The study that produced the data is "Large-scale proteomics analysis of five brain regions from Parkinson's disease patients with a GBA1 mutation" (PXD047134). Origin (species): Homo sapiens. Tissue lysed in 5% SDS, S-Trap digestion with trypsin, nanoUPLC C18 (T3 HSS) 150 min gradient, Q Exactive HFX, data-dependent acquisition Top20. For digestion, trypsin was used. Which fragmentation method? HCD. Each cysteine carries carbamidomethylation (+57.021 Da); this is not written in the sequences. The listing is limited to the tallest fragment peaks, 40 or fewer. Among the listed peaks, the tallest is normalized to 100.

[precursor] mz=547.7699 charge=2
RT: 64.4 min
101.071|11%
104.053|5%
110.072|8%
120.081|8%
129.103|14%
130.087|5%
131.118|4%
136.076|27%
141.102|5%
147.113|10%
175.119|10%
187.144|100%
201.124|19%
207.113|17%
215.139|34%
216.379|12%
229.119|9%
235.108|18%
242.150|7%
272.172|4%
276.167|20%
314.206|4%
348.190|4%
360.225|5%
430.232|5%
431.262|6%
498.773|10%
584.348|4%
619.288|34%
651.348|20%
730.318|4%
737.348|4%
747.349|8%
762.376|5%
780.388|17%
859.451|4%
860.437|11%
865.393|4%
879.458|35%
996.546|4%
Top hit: AYLQPMDTR - secure
Mods: none; Share of listed intensity explained: 32%; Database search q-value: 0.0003; From protein: Trafficking protein particle complex subunit 13 (TRAPPC13, A5PLN9); Location: 241-249; Taxon: Homo sapiens; Precursor neutral mass: 1093.525 Da; Residues whose order the peaks leave open: A1-Y2, P5-D7
Peak assignments:
  101.071 Imm-Q
  104.053 Imm-M
  136.076 Imm-Y
  175.119 y1
  207.113 a2
  235.108 b2
  276.167 y2
  348.190 b3
  619.288 y5
  730.318 y6-NH3
  747.349 y6
  860.437 y7
Likely also present: TIVEGYANVK/2 at m/z 547.30, with y1 147.113, b2 215.139, b3 314.206, y3 360.225, y4 431.262, y6 651.348, y7 780.388, y8 879.458